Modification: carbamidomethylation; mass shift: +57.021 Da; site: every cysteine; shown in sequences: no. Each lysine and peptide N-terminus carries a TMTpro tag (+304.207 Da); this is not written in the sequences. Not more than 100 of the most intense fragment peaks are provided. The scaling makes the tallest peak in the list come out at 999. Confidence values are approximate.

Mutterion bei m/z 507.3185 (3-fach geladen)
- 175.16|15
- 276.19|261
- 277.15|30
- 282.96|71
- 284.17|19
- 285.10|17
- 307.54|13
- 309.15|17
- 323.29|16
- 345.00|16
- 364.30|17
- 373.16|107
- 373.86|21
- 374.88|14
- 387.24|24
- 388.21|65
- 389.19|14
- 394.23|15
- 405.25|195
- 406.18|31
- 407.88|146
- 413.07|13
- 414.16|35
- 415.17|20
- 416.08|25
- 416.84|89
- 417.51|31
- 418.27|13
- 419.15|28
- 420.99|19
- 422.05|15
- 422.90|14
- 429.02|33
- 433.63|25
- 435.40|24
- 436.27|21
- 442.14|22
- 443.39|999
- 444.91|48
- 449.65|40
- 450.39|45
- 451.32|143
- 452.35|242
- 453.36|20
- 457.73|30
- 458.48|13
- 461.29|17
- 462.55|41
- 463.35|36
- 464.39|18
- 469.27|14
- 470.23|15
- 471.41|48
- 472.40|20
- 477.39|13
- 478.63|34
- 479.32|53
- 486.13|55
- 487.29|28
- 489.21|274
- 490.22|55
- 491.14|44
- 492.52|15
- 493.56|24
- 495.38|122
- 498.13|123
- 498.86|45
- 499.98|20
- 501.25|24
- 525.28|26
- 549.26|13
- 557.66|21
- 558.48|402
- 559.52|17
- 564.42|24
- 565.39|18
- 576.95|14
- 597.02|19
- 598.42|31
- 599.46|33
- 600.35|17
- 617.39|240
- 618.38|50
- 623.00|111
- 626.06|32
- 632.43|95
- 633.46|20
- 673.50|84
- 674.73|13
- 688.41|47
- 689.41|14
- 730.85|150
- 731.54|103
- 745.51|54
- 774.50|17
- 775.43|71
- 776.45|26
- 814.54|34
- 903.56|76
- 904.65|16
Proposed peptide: ITLLSALVETR
P(correct): 99%
Alternatives: nothing close
Molecular formula: C62[13C]7H123N15[15N]2O20; Calculated mass: 1518.9306 Da; Intensity explained: 55%; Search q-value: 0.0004; From protein: Alpha-1-antichymotrypsin (SERPINA3, P01011); Species: Homo sapiens; Precursor neutral mass: 1518.934 Da; Order not fixed by the main ion series: I1-L3, L7-V8
Fragment matches:
- y2, 276.19
- y3, 405.25
- y5, 617.39
- y6, 688.41
- y7, 775.43
- y8++, 444.91
- b3, 632.43
- b4, 745.51
- b5++, 416.84
- b6, 903.56
- b6++, 452.35
- b8++, 558.48
- b9++, 623.00
- b10++, 673.50
- y3-H2O, 387.24
- b5-H2O, 814.54
- b5-H2O++, 407.88
- b6-H2O++, 443.39
- y3 isotope, 406.18
- y5 isotope, 618.38
- b3 isotope, 633.46
- y6 isotope, 689.41
- y7 isotope, 776.45
- b6 isotope, 904.65

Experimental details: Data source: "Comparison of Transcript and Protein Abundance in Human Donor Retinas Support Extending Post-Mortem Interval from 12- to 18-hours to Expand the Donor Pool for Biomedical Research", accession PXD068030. Sampled organism(s): Homo sapiens. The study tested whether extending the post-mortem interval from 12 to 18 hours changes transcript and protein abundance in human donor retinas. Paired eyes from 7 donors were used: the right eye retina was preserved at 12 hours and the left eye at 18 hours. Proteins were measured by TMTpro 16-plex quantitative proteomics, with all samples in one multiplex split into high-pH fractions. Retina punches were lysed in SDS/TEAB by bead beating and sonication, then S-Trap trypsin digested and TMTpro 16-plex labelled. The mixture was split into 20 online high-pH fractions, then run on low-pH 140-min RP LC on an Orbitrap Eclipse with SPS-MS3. Digestion: trypsin. Fragmentation by CID; spectra measured on Orbitrap Eclipse. The fragment scans are low resolution (about ±0.5 m/z).